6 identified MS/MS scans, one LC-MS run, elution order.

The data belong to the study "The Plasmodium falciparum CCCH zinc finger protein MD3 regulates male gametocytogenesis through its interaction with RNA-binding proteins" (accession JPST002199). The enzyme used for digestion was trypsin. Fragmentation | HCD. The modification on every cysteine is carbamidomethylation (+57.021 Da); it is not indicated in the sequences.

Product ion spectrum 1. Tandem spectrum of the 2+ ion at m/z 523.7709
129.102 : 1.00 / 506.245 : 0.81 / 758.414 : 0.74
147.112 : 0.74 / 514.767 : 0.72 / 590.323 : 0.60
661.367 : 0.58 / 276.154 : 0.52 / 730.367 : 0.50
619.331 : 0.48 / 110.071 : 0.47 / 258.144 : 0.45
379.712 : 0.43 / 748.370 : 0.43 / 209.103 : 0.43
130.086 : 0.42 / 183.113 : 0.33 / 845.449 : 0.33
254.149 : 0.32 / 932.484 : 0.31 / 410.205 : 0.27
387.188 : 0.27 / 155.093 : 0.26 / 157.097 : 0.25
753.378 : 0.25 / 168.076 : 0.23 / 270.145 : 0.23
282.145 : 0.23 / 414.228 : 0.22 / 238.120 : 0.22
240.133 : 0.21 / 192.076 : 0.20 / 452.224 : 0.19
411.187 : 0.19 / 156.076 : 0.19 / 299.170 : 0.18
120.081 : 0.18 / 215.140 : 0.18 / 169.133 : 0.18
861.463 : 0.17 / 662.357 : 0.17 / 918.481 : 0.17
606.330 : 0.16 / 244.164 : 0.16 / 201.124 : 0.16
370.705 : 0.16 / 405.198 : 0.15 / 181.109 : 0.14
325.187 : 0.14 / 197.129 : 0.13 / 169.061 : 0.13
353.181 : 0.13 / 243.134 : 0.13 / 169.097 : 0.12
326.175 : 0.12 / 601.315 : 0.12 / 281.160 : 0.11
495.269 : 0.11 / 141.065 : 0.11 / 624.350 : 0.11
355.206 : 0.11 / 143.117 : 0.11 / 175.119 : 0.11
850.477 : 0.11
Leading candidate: QGLELTEEK
Certainty: 0.99
Next best: none found
Peaks accounted for: 129.102 [y1-H2O]; 130.086 [y1-NH3]; 147.112 [y1]; 168.076 [b2-H2O]; 169.061 [b2-NH3]; 197.129 [internal LT-H2O]; 215.140 [internal LT]; 243.134 [internal LE]; 258.144 [y2-H2O]; 276.154 [y2]; 281.160 [b3-H2O]; 282.145 [b3-NH3]; 299.170 [b3]; 387.188 [y3-H2O]; 405.198 [y3]; 410.205 [b4-H2O]; 411.187 [b4-NH3]; 506.245 [y4]; 514.767 [p-H2O++]; 601.315 [y5-H2O]; 619.331 [y5]; 730.367 [y6-H2O]; 748.370 [y6]; 753.378 [b7-H2O]; 861.463 [y7]; 918.481 [y8]

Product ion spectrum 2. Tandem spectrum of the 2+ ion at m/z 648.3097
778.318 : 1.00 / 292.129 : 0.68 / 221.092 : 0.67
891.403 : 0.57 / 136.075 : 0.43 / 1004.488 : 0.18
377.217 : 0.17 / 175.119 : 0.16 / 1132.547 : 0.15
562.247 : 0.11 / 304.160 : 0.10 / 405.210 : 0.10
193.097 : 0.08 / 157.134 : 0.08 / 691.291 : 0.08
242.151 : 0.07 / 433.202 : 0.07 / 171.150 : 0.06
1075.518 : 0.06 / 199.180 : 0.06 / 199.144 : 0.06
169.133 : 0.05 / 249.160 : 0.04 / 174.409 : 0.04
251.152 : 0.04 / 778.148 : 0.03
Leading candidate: YGALISEEEER
Certainty: 0.99
Next best: none found
Peaks accounted for: 136.075 [Y immonium]; 175.119 [y1]; 193.097 [a2]; 221.092 [b2]; 242.151 [internal GAL]; 292.129 [b3]; 304.160 [y2]; 377.217 [a4]; 405.210 [b4]; 433.202 [y3]; 562.247 [y4]; 691.291 [y5]; 778.318 [y6]; 891.403 [y7]; 1004.488 [y8]; 1075.518 [y9]; 1132.547 [y10]

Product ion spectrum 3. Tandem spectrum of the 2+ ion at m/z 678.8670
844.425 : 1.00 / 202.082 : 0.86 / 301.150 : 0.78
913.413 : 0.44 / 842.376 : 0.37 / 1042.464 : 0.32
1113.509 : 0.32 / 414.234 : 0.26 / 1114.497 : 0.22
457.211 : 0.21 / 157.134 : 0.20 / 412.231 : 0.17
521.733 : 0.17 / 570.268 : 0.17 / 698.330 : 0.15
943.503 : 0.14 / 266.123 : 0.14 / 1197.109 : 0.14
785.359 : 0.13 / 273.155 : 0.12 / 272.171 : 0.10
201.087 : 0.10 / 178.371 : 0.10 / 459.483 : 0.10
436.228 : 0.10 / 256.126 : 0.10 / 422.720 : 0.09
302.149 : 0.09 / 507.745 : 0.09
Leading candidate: SNVLVPSTFHQK
Certainty: 0.90
Next best: none found
Peaks accounted for: 202.082 [b2]; 266.123 [internal HQ]; 273.155 [a3]; 301.150 [b3]; 412.231 [y3]; 414.234 [b4]; 422.720 [y7++]; 570.268 [internal PSTFH]; 698.330 [internal PSTFHQ]; 844.425 [y7]; 943.503 [y8]

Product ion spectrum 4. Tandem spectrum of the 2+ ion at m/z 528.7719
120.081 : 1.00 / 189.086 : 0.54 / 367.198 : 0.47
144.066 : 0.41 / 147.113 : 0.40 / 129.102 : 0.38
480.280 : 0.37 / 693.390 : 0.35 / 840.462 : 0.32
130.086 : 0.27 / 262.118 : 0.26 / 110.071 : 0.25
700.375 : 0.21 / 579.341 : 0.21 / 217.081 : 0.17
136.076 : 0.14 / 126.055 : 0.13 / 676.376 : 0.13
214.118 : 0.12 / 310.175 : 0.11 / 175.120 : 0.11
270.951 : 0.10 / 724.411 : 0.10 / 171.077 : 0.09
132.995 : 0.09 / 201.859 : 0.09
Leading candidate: DTFNVIGYK
Certainty: 0.99
Next best: none found
Peaks accounted for: 120.081 [F immonium]; 129.102 [y1-H2O]; 130.086 [y1-NH3]; 136.076 [Y immonium]; 147.113 [y1]; 189.086 [a2]; 214.118 [internal NV]; 217.081 [b2]; 262.118 [internal FN]; 310.175 [y2]; 367.198 [y3]; 480.280 [y4]; 579.341 [y5]; 693.390 [y6]; 840.462 [y7]

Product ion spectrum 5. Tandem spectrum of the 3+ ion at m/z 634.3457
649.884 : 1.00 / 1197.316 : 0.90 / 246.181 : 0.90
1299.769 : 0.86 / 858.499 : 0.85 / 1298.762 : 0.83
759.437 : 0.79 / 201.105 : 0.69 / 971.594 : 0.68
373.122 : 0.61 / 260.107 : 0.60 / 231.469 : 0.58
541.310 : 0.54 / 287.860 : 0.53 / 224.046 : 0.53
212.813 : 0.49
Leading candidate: VCETIPMVLVGNKVDVK
Certainty: 0.90
Next best: none found
Peaks accounted for: 246.181 [y2]; 260.107 [b2]; 649.884 [y12++]; 759.437 [y7]; 858.499 [y8]; 971.594 [y9]; 1298.762 [y12]; 1299.769 [y12 M+1]

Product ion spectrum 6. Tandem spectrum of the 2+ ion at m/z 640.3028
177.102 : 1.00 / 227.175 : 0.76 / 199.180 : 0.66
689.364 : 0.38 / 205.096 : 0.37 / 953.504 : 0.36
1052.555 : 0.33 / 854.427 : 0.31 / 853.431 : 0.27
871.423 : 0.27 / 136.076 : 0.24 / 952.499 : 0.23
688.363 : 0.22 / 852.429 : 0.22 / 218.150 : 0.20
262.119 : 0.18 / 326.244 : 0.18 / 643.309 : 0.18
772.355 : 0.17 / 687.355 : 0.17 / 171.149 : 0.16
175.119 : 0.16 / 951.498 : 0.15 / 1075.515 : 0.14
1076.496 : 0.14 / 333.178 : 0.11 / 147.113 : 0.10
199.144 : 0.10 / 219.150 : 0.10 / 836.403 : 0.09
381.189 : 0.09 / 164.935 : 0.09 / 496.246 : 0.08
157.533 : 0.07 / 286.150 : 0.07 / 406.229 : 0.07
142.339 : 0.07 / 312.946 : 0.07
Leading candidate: GFGFVEFYDAK
Certainty: 0.99
Next best: none found
Peaks accounted for: 136.076 [Y immonium]; 147.113 [y1]; 177.102 [a2]; 205.096 [b2]; 218.150 [y2]; 262.119 [b3]; 333.178 [y3]; 496.246 [y4]; 643.309 [y5]; 772.355 [y6]; 871.423 [y7]; 1075.515 [y9]